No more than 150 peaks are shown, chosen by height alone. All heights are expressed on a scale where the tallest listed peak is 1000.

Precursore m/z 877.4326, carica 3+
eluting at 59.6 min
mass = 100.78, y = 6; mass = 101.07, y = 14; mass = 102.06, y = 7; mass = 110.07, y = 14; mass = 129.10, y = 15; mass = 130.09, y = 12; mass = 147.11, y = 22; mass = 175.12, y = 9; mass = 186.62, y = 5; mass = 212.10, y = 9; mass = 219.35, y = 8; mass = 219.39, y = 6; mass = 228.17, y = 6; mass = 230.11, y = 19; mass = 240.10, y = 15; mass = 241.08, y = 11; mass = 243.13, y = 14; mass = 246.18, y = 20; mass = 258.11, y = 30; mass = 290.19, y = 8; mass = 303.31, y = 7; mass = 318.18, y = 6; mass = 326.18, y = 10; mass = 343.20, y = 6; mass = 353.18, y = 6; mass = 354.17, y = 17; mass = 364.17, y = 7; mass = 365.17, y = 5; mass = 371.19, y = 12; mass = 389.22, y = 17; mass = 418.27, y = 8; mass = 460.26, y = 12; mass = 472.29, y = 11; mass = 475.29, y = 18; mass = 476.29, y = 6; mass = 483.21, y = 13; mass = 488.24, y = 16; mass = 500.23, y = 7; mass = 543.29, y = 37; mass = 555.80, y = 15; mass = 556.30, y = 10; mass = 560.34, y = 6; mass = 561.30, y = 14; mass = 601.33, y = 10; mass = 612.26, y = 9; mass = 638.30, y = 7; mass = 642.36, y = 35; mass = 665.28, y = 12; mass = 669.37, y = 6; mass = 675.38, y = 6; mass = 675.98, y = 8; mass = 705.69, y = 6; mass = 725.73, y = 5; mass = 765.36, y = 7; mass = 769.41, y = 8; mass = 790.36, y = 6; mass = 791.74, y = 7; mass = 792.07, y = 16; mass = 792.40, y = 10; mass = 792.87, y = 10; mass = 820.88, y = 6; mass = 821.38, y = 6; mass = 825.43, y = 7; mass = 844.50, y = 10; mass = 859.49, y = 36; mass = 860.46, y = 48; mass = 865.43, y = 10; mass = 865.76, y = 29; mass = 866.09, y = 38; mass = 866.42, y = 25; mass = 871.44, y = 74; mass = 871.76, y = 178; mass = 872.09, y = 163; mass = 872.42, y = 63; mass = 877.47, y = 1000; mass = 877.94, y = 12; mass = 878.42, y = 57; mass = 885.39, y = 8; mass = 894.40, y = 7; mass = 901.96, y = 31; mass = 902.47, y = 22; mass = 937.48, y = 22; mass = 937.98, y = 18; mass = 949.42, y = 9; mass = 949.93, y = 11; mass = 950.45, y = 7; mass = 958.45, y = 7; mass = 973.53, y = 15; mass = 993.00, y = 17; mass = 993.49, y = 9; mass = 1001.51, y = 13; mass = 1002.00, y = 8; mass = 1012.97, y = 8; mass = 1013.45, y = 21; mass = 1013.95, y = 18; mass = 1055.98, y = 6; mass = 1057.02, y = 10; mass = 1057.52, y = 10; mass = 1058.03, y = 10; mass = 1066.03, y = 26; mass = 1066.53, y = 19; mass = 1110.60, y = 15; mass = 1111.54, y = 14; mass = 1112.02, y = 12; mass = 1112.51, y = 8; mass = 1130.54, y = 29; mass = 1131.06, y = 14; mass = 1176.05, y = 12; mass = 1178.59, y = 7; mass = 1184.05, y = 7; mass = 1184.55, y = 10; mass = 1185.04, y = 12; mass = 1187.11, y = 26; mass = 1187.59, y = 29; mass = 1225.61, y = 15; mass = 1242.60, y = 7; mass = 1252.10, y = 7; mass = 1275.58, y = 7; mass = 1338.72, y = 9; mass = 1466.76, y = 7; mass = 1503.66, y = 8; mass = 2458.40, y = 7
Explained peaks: 101.07 a1, 102.06 immonium E, 110.07 immonium H, 129.10 y1-18, 130.09 y1-17, 147.11 y1, 228.17 y2-18, 230.11 a2, 240.10 b2-18, 241.08 b2-17, 243.13 EL internal, 246.18 y2, 258.11 b2, 343.20 a3, 353.18 b3-18, 354.17 b3-17, 371.19 b3, 475.29 y4, 476.29 y4+i, 483.21 b8(2+), 500.23 b4, 555.80 y9(2+), 556.30 y9(2+)+i, 612.26 b5-17, 769.41 y13(2+), 791.74 y20(3+), 792.07 y20(3+)+i, 792.40 y20(3+)+2i, 820.88 b14-17(2+), 821.38 b14-17(2+)+i, 844.50 y7, 871.44 prec-18(3+), 871.76 prec-17(3+), 872.09 prec-17(3+)+i, 872.42 prec-17(3+)+2i, 885.39 b15-17(2+), 901.96 y15(2+), 902.47 y15(2+)+i, 937.48 y16(2+), 937.98 y16(2+)+i, 949.42 b16-17(2+), 949.93 b16-17(2+)+i, 973.53 y8, 993.00 y17-17(2+), 1001.51 y17(2+), 1012.97 b17-18(2+), 1013.45 b17-17(2+), 1013.95 b17-17(2+)+i, 1057.02 y18-18(2+), 1057.52 y18-18(2+)+i, 1058.03 y18-18(2+)+2i, 1066.03 y18(2+), 1066.53 y18(2+)+i, 1110.60 y9, 1130.54 y19(2+), 1178.59 y20-17(2+), 1184.05 b20-18(2+), 1184.55 b20-18(2+)+i, 1187.11 y20(2+), 1225.61 y10, 1242.60 b21(2+), 1275.58 b11-17, 1338.72 y11, 1466.76 y12, 1503.66 b13-17
What it could be:
- QELEEQAHQAQLDHEQQITQVK, probability 0.99
Explained intensity: 43%
Backbone bonds with an ion: 17 of 21
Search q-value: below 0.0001
Precursor neutral mass: 2629.276 Da
Residues the ladder does not order: Q1-E2, Q16-I18, T19-Q20

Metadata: The proteins had been digested by trypsin. Peptide fragmentation: HCD.